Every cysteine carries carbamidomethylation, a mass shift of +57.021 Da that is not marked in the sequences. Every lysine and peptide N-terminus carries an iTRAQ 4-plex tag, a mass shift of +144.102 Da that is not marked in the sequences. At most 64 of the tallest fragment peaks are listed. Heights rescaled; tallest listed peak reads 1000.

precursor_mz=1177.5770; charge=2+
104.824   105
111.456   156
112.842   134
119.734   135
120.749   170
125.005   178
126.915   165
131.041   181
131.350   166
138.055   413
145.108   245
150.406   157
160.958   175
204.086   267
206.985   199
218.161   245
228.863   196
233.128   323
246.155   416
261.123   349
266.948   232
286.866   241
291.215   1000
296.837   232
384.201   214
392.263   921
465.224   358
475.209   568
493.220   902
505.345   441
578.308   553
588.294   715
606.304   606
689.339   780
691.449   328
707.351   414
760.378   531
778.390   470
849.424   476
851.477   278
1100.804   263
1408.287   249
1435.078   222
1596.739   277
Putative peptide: TCSLTAASCPYFCSVLTK
Certainty: very high
PTMs: only the fixed ones
Molecular formula: C96[13C]6H164N24[15N]2O31S3
Calculated monoisotopic mass: 2353.1360 Da
Explained intensity: 70%
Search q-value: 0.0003
Source protein: Ribonuclease inhibitor (Rnh1, Q91VI7)
Location: 317-334
Order not fixed by the main ion series: C2-S3, S8-F12, S14-V15
Identified fragments:
104.824   105 = n/a
111.456   156 = n/a
112.842   134 = n/a
119.734   135 = n/a
120.749   170 = n/a
125.005   178 = n/a
126.915   165 = n/a
131.041   181 = n/a
131.350   166 = n/a
138.055   413 = n/a
145.108   245 = cleaved tag
150.406   157 = n/a
160.958   175 = n/a
204.086   267 = n/a
206.985   199 = n/a
218.161   245 = a1
228.863   196 = n/a
233.128   323 = internal PY-CO
246.155   416 = b1
261.123   349 = internal PY
266.948   232 = n/a
286.866   241 = n/a
291.215   1000 = y1
296.837   232 = n/a
384.201   214 = n/a
392.263   921 = y2
465.224   358 = a3
475.209   568 = b3-H2O
493.220   902 = b3
505.345   441 = y3
578.308   553 = a4
588.294   715 = b4-H2O
606.304   606 = b4
689.339   780 = b5-H2O
691.449   328 = y5
707.351   414 = b5
760.378   531 = b6-H2O
778.390   470 = b6
849.424   476 = b7
851.477   278 = y6
1100.804   263 = n/a
1408.287   249 = n/a
1435.078   222 = n/a
1596.739   277 = n/a

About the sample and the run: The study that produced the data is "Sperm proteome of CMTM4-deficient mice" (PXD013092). The sample is from Mus musculus. Sample conditions: material: sperm; itraq mix: Cmtm4 knockout and wild type. The protease here was trypsin. Analysis was carried out on Q Exactive.